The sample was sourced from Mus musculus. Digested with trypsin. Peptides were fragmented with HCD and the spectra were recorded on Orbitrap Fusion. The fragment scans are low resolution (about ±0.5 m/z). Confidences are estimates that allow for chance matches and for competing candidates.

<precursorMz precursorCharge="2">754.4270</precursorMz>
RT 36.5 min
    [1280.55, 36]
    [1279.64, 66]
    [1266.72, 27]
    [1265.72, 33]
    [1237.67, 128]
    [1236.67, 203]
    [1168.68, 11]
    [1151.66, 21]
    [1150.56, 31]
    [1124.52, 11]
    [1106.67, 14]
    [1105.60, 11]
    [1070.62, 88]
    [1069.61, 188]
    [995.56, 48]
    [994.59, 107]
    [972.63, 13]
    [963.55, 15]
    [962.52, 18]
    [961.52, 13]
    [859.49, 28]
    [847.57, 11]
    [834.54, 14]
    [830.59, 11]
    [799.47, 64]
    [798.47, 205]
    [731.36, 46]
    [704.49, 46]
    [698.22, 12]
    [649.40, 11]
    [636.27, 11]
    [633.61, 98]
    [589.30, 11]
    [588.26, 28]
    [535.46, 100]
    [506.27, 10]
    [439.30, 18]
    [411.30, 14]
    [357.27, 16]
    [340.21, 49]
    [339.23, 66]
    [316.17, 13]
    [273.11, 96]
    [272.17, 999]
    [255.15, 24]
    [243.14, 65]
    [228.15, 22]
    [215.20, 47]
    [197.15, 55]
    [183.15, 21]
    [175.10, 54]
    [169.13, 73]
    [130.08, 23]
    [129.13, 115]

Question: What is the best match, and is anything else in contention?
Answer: LEPVPLKGSSLDPR [firm, 99%]

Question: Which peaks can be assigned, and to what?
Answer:
175.10 y1+
215.20 a2+
243.14 b2+
255.15 y2-NH3+
272.17 y2+
340.21 b3+
439.30 b4+
535.46 y10++
633.61 y12++
649.40 b6+
731.36 y7+
834.54 b8+
859.49 y8+
1069.61 y10+
1070.62 y10+ isotope
1150.56 y11-H2O+
1236.67 b12+
1237.67 b12+ isotope
1265.72 y12+
1266.72 y12+ isotope

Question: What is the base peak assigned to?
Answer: The peak at m/z 272.17 is y2+: the last 2 residues (PR), charge 1+.

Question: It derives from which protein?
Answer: Protein flightless-1 homolog (Flii, Q9JJ28), residues 632 to 645.